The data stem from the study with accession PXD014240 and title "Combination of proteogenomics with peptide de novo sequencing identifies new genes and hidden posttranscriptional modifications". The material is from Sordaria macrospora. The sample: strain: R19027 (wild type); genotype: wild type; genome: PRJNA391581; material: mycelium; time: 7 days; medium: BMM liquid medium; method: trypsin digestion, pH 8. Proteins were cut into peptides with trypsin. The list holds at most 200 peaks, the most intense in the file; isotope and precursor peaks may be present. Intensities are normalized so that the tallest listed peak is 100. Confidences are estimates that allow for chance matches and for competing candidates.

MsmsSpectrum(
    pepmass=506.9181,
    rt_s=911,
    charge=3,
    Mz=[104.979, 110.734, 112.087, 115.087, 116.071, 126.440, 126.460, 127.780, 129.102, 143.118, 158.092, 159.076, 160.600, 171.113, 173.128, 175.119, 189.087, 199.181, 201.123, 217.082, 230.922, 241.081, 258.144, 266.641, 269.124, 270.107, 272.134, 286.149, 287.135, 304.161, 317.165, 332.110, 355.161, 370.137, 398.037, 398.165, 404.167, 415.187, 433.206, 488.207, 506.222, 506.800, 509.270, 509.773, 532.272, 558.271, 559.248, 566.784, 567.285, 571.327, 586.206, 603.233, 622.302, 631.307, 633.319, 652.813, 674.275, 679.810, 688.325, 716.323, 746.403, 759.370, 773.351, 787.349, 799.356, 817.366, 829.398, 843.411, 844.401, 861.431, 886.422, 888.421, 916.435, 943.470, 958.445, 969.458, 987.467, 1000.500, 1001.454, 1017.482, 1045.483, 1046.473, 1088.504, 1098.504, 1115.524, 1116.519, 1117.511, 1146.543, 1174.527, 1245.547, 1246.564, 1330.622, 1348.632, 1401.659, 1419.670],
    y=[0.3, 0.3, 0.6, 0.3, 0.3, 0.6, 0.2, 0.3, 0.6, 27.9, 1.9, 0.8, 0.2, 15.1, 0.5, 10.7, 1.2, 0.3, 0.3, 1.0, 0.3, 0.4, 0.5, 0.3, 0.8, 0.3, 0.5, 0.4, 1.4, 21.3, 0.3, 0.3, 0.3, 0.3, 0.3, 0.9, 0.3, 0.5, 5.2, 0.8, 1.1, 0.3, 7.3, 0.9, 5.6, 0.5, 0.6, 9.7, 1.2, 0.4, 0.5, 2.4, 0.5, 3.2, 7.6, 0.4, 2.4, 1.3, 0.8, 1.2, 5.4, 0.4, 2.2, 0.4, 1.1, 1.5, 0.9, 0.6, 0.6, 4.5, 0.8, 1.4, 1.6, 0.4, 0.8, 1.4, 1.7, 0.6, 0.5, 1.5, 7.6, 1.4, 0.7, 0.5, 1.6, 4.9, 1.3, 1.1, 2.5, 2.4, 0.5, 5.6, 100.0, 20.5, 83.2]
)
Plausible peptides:
  VASEDRDLTVEER | 99%
Modified residues: none
Molecular formula: C61H103N19O26
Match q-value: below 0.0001
Source protein: 14-3-3 domain-containing protein (SMACR_00625, A0A8S8ZRF9)
Residues: 29-41
Protein's organism: Sordaria macrospora
Neutral mass: 1517.732 Da
Peptide ends: one end was not made by the enzyme
Residues the ladder does not order: none
What each peak is: immonium R-NH3 at 112.087; a2 at 143.118; y1-NH3 at 158.092; int AS at 159.076; b2 at 171.113; int TV-CO at 173.128; y1 at 175.119; int SE-CO at 189.087; int TV at 201.123; int SE at 217.082; b3 at 258.144; y4^2 at 266.641; int DR at 272.134; y2-H2O at 286.149; y2-NH3 at 287.135; y2 at 304.161; y5^2 at 317.165; int SED at 332.110; y3 at 433.206; int SEDR at 488.207; y8^2 at 509.270; y8^2 iso1 at 509.773; y4 at 532.272; y9-NH3^2 at 558.271; y9^2 at 566.784; y9^2 iso1 at 567.285; y10-H2O^2 at 622.302; y10^2 at 631.307; y5 at 633.319; y6 at 746.403; y7-NH3 at 844.401; y7 at 861.431; b8 at 886.422; b9-H2O at 969.458; b9 at 987.467; y8-NH3 at 1000.500; y9-NH3 at 1115.524; y11-H2O at 1330.622; y11 at 1348.632; y12-H2O at 1401.659; y12 at 1419.670